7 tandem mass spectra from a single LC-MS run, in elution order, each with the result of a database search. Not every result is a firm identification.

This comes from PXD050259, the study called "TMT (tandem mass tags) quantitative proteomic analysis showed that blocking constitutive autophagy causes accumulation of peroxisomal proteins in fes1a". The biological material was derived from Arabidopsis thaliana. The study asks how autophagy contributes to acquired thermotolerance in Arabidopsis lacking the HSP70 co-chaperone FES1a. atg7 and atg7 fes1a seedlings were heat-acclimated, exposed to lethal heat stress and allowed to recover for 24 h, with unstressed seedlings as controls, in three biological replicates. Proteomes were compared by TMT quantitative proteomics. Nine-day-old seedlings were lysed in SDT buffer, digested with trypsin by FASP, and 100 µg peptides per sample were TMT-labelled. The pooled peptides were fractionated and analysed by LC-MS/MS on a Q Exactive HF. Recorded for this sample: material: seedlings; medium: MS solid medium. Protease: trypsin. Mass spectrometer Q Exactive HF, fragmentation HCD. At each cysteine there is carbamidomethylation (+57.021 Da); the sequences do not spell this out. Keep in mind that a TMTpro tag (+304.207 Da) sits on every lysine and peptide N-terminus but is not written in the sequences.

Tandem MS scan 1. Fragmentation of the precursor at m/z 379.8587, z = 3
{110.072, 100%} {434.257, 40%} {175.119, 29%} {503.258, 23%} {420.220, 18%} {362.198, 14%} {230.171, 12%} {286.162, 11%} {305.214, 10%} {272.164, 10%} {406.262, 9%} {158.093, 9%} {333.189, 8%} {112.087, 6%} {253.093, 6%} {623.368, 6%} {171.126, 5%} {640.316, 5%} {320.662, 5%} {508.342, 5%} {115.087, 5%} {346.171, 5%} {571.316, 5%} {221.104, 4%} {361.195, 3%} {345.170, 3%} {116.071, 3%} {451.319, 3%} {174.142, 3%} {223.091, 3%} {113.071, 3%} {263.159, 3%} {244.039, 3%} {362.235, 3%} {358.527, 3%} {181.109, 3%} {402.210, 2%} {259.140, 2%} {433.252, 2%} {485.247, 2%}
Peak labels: 175.119 [y1 +R] | 333.189 [y3 +GT] | 420.220 [y4 +S] | 434.257 [b1 +E] | 571.316 [b2 +H] | 286.162 [b2^2] | 158.093 [y1-NH3] | 259.140 [y2-NH3] | 402.210 [y4-H2O] | 503.258 [y5-CH4SO] | 640.316 [y6-CH4SO] | 406.262 [a1] | 358.527 [prec-CH4SO^3] | 110.072 [imm(H)] | 112.087 [imm(R-NH3)] | 305.214 [tag ion]
Putative peptide: EHM[+15.9949]SGTR
Confidence: almost certain
Theoretical neutral mass: 1136.5569 Da; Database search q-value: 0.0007; Order taken from the database: G5-T6

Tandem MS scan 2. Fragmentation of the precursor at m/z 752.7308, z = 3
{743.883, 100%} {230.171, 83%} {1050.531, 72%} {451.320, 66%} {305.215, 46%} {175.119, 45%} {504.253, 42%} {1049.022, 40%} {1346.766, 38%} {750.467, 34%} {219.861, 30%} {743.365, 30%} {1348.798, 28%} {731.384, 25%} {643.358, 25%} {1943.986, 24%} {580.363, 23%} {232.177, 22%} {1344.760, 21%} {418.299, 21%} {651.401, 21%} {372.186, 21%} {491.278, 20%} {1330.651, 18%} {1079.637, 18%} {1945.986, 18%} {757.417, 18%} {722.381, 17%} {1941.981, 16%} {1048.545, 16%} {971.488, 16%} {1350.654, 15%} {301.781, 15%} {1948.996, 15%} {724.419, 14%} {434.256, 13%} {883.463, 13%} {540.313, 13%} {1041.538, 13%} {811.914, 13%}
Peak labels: 175.119 [y1 +R] | 540.313 [y6^2] | 811.914 [y12^2] | 1041.538 [b14^2] | 434.256 [y4-H2O^2] | 305.215 [tag ion]
Putative peptide: TLDGGEDGQPPDKYR
Confidence: about even
Runners-up: EGAIDLNGESWEAEK (less likely)

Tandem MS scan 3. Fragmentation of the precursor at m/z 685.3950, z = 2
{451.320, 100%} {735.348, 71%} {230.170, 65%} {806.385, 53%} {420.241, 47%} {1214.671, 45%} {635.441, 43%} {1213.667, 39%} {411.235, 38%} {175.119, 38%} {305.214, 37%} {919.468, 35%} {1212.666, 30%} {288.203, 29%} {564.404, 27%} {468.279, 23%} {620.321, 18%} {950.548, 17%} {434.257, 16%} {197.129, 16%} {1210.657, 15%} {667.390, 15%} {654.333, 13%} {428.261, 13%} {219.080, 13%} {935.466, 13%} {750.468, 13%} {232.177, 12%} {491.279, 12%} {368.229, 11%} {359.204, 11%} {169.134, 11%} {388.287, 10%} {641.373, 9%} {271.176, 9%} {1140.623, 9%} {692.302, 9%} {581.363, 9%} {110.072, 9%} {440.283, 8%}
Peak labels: 451.320 [y1 +K] | 564.404 [y2 +I] | 635.441 [y3 +A] | 750.468 [y4 +D] | 950.548 [y6 +AE] | 420.241 [b1 +D] | 491.279 [b2 +A] | 620.321 [b3 +E] | 735.348 [b4 +D] | 806.385 [b5 +A] | 919.468 [b6 +I] | 305.214 [tag ion]
Putative peptide: DAEDAIK
Confidence: almost certain
Theoretical neutral mass: 1368.7746 Da; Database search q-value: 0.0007; Order taken from the database: none

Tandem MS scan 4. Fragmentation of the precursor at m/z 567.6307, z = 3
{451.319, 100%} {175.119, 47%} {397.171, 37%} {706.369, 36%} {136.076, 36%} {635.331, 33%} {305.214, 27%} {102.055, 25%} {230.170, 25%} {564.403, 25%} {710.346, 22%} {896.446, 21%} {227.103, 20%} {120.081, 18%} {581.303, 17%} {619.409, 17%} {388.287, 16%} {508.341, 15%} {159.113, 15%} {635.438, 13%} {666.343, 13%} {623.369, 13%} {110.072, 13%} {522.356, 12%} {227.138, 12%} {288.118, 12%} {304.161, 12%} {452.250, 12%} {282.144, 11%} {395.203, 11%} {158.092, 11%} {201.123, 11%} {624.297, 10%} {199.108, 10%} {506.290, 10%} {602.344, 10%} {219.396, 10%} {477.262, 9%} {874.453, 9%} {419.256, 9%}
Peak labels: 175.119 [y1 +R] | 395.203 [y3 +YG] | 581.303 [y5 +SV] | 710.346 [y6 +E] | 896.446 [y8 +SV] | 419.256 [b1 +N] | 506.290 [b2 +S] | 635.331 [b3 +E] | 706.369 [b4 +A] | 158.092 [y1-NH3] | 874.453 [b6-H2O] | 288.118 [internal SEA] | 102.055 [imm(E)] | 136.076 [imm(Y)] | 305.214 [tag ion]
Putative peptide: NSEAVSVESVYGR
Confidence: almost certain
Theoretical neutral mass: 1699.8702 Da; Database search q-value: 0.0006; Order taken from the database: S6-V7, S9-V10, Y11-G12

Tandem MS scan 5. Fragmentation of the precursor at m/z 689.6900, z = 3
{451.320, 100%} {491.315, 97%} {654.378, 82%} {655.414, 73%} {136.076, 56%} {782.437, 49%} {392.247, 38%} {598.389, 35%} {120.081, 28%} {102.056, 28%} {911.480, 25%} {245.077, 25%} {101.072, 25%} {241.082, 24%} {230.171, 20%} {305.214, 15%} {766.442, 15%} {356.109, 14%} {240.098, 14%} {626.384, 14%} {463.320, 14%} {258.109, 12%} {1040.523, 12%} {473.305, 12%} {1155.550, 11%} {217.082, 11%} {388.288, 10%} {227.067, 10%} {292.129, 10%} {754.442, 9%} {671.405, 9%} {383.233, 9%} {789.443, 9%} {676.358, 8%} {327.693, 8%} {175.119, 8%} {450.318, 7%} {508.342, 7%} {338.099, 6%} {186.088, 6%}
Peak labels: 451.320 [y1 +K] | 598.389 [y2 +F] | 655.414 [y3 +G] | 392.247 [b1 +S] | 491.315 [b2 +V] | 654.378 [b3 +Y] | 782.437 [b4 +Q] | 911.480 [b5 +E] | 1040.523 [b6 +E] | 1155.550 [b7 +D] | 766.442 [y4-NH3] | 473.305 [b2-H2O] | 463.320 [a2] | 626.384 [a3] | 754.442 [a4] | 186.088 [internal QG] | 217.082 [internal ED-CO] | 227.067 [internal ED-H2O] | 240.098 [internal QE-H2O] | 245.077 [internal ED] | 258.109 [internal QE] | 292.129 [internal YQ] | 101.072 [imm(Q)] | 102.056 [imm(E)] | 120.081 [imm(F)] | 136.076 [imm(Y)] | 305.214 [tag ion]
Putative peptide: SVYQEEDEQGFK
Confidence: almost certain
Theoretical neutral mass: 2066.0453 Da; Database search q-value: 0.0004; Order taken from the database: E8-Q9

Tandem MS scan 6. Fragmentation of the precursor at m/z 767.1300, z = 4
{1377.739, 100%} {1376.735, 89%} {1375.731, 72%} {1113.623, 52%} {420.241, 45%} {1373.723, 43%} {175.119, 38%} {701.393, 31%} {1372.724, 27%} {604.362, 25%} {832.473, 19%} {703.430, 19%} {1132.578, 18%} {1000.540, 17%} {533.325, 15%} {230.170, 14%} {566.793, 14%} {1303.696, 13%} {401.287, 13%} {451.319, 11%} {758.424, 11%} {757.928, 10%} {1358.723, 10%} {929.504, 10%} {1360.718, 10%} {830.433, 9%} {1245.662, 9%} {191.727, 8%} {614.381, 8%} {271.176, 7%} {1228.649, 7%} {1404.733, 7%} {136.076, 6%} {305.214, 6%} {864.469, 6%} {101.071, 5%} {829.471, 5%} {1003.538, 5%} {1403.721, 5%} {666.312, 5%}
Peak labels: 451.319 [y1 +K] | 614.381 [y2 +Y] | 829.471 [y4 +SQ] | 666.312 [b9^2] | 101.071 [imm(Q)] | 136.076 [imm(Y)] | 305.214 [tag ion]
Putative peptide: HDAIADQM[+15.9949]EIDAYDSQISQYK
Confidence: about even
Another precursor seems to contribute: DLAVEGNEIIR, charge 2, m/z 766.93; its peaks: 175.119 [y1] | 401.287 [y3] | 533.325 [b2] | 604.362 [b3] | 701.393 [y6] | 703.430 [b4] | 830.433 [y7] | 832.473 [b5] | 929.504 [y8] | 1000.540 [y9] | 1003.538 [b7] | 1113.623 [y10] | 1132.578 [b8] | 1245.662 [b9]

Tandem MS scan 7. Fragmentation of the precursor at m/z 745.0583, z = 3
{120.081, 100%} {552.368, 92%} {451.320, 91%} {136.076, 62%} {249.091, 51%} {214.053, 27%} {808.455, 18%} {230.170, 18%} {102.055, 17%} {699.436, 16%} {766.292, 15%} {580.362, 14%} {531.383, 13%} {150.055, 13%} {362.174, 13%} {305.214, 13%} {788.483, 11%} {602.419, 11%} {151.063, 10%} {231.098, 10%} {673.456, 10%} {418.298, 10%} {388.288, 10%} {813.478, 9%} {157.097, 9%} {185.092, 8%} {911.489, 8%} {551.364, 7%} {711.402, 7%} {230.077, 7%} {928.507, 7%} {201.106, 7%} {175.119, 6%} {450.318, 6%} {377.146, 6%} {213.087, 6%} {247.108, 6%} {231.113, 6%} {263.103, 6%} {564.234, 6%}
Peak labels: 451.320 [y1 +K] | 580.362 [y2 +E] | 711.402 [y3 +M] | 808.455 [y4 +P] | 418.298 [b1 +L] | 531.383 [b2 +I] | 602.419 [b3 +A] | 673.456 [b4 +A] | 788.483 [b5 +D] | 102.055 [imm(E)] | 136.076 [imm(Y)] | 305.214 [tag ion]
Putative peptide: LIAADEDTYEPMEK
Confidence: almost certain
Theoretical neutral mass: 2232.1481 Da; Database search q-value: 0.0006; Order taken from the database: E6-E10